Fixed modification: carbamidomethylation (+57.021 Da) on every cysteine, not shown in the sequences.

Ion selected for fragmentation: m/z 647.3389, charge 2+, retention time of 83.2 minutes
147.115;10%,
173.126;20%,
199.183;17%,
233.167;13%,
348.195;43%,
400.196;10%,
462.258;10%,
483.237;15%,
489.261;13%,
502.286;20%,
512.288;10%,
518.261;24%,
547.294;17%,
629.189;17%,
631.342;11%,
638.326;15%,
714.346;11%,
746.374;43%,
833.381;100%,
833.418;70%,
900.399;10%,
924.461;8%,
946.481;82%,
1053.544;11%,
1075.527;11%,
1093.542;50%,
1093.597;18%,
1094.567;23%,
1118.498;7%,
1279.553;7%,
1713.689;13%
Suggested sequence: SLFLSDINQEK
Reliability: secure
Competing matches: none
Monoisotopic mass: 1292.6612 Da
Intensity explained: 54%
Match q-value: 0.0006
Source protein: Palmitoyl-protein thioesterase 1 (D915_006524, A0A4E0R363)
Protein positions: 164-174
Protein's organism: Fasciola hepatica
Neutral mass: 1292.663 Da
Interpreted peaks:
- 147.115: y1
- 173.126: a2
- 348.195: b3
- 518.261: y4
- 547.294: y9²⁺
- 631.342: y5
- 638.326: prec-H2O²⁺
- 746.374: y6
- 833.418: y7
- 946.481: y8
- 1075.527: y9-H2O
- 1093.542: y9

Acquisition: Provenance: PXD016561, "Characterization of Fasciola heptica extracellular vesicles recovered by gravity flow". Organism of origin: Fasciola hepatica. Digestion of the proteins employed trypsin.